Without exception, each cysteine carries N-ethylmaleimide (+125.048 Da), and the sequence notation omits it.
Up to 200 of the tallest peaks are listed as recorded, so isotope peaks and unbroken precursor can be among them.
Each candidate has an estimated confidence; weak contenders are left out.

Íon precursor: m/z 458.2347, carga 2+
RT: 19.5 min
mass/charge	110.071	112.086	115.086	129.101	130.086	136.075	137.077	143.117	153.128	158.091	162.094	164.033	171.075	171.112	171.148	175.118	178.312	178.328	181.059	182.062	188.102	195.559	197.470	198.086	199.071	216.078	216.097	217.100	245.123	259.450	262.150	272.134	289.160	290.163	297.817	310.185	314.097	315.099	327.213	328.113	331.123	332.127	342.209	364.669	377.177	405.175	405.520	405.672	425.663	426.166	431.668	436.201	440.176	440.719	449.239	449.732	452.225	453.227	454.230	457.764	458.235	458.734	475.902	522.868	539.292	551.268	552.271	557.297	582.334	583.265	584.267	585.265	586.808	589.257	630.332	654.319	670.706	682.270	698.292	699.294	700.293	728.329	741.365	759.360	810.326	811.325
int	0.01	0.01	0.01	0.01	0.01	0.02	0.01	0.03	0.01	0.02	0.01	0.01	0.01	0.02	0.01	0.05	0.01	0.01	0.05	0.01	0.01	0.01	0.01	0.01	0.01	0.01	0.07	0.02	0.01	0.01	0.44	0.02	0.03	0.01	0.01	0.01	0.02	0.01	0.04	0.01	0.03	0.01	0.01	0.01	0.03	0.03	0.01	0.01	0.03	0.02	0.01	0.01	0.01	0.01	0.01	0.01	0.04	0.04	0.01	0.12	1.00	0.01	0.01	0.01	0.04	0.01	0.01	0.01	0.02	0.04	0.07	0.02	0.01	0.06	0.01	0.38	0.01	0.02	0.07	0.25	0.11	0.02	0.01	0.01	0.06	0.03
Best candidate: AVRPDDSR (95%)
Modified residues: none | Elemental formula: C36H62N14O14 | Precursor error: -2.3 ppm | Share of listed intensity explained: 58% | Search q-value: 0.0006 | Precursor neutral mass: 914.455 Da | Peptide ends: one end was not made by the enzyme
Assigned peaks: 175.118 [y1]; 262.150 [y2]; 377.177 [y3]; 589.257 [y5]; 171.112 [b2]; 327.213 [b3]; 539.292 [b5]; 654.319 [b6]; 158.091 [y1-17]; 245.123 [y2-17]; 728.329 [y6-17]; 364.669 [y6-17^2+]; 310.185 [b3-17]; 143.117 [a2]; 458.235 [parent^2+]; 328.113 [int(PDD)]; 112.086 [imm(R-17)]; 458.734 [parent^2+ isotope]

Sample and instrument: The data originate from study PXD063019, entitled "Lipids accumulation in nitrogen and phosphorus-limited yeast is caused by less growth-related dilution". Species in the dataset: Yarrowia lipolytica and Rhodotorula toruloides. Sample details: strain: IFO0880; material: cells; method: label-free data-dependent acquisition, Orbitrap Fusion Lumos. The proteins had been digested by trypsin. Fragmentation mode: HCD.